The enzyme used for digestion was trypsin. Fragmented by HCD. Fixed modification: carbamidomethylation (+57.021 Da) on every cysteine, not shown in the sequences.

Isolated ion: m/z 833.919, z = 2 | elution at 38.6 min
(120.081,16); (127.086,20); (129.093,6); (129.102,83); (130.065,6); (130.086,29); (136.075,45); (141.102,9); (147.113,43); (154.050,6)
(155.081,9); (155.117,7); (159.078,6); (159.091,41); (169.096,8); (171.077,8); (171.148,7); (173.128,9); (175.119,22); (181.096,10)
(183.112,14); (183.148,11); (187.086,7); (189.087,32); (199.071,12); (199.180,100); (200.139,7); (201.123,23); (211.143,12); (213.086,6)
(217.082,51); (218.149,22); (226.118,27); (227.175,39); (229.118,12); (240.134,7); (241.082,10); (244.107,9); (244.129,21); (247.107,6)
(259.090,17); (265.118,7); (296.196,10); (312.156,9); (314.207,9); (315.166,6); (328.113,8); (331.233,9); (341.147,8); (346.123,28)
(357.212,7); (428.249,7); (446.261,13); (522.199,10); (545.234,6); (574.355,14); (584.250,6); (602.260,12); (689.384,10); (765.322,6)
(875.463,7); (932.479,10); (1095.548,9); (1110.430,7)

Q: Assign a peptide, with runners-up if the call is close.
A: ILSEEYGWDKDLAK
Chance of being right: 99%

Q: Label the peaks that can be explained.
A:
a2	199.180
y1-H2O	129.102
int SE	217.082
imm. Y	136.075
y1	147.113
imm. W	159.091
b2	227.175
int SE-CO	189.087
y1-NH3	130.086
int SEE	346.123
y2-NH3	201.123
y2	218.149
int DK	244.129
int EE	259.090
y5	574.355
y4	446.261
int DL	229.118
int SE-H2O	199.071
int EE-H2O	241.082
b3-H2O	296.196
int YGWD	522.199
y6	689.384
y8	932.479
int GW	244.107
b3	314.207
y3	331.233
y9	1095.548
int SEE-H2O	328.113
y4-H2O	428.249
y2-H2O	200.139
y7	875.463
int KDL	357.212
int WDKD	545.234

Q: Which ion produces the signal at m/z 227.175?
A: m/z 227.175 corresponds to b2, i.e. the first 2 residues (IL), charge 1+.